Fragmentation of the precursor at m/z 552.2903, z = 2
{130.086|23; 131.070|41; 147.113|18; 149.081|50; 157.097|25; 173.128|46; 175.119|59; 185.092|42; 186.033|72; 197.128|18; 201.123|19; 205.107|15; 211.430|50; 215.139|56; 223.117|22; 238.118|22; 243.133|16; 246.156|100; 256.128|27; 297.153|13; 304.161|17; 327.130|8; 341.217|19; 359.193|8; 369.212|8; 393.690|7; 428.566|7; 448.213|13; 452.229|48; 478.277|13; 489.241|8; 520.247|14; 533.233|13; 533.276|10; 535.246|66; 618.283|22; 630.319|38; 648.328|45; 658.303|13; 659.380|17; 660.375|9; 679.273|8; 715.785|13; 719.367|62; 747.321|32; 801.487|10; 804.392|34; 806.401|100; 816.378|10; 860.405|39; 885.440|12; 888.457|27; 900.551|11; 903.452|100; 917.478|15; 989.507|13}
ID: VTPSALSSDAR, probability 0.99
Mods: none
Monoisotopic mass: 1102.5619 Da
Cleavages seen: 8 of 10
From protein: AT-rich interactive domain-containing protein 2 (Arid2, E9Q7E2)
Position in protein: 1488-1498
Order not fixed by the main ion series: V1-T2, S8-D9
What each peak is: 806.401 -> y8+, 246.156 -> y2+, 903.452 -> y9+, 535.246 -> y5+, 719.367 -> y7+, 175.119 -> y1+, 452.229 -> y9++, 173.128 -> a2+, 648.328 -> y6+, 185.092 -> internal-PS, 630.319 -> y6-H2O+, 256.128 -> internal-PSA, 157.097 -> internal-PS-CO, 238.118 -> internal-PSA-H2O, 201.123 -> b2+, 448.213 -> y4+, 885.440 -> y9-H2O+, 369.212 -> internal-PSAL, 359.193 -> internal-SALS
Likely co-fragmented peptide: EILEENAER (2+, m/z 551.77): 243.133 -> b2+, 304.161 -> y2+, 489.241 -> y4+, 618.283 -> y5+, 747.321 -> y6+, 860.405 -> y7+

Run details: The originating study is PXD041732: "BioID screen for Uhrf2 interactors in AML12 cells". Sample source (organism): Mus musculus. Conditions of this sample: strain: AML12; material: hepatocyte cell line cells; genotype: doxycycline-inducible Uhrf2-BioID; treatment: doxycycline + MG-132; dose: doxycycline 10 ug/ml, MG-132 5 uM; medium: DMEM, 10% FBS, 1% penicillin/streptomycin, 50 uM biotin; extract: streptavidin pull-down of biotinylated proteins. Proteins were proteolysed with trypsin. Data were collected on Q Exactive HF.